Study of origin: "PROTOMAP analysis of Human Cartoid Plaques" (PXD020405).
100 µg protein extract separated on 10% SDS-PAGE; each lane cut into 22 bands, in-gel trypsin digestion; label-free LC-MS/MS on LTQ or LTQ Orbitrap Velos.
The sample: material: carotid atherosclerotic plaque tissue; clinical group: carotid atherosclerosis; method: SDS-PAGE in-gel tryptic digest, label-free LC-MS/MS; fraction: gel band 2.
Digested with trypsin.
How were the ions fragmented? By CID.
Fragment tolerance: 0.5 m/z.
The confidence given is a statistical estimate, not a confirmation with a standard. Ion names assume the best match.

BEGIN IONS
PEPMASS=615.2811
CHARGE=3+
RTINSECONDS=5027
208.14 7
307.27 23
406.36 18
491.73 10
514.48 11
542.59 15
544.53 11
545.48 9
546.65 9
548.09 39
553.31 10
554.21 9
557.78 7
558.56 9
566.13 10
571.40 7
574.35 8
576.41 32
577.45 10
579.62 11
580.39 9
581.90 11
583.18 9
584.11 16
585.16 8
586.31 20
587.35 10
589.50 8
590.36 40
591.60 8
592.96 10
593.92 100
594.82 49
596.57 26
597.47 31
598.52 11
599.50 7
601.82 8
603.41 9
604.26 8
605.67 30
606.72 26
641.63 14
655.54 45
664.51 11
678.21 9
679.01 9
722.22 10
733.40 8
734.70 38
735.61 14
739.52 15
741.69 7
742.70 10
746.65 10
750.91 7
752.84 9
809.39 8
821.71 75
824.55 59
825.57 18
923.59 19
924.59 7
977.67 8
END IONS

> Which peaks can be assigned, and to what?
576.41,y5
739.52,y6 +Y
491.73,y8++ +LE
584.11,y10++ +GK
641.63,y11++ +D
734.70,y12++ +W
821.71,y13++ +C(pam)
548.09,y13+++
581.90,y14+++ +T
678.21,b5
553.31,b9++
544.53,b9-H2O++
577.45,y5 isotope

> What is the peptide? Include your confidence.
TTC(pam)WDGKLEYPTC(cam)AK
Confidence in the match: strong, 90%

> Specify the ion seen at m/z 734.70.
mz=734.70; ion=y12++; description=the last 12 residues (WDGKLEYPTCAK), charge 2+

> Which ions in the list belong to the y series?
y5, y6, y8, y10, y11, y12, y13 and y14.

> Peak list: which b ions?
b5 and b9.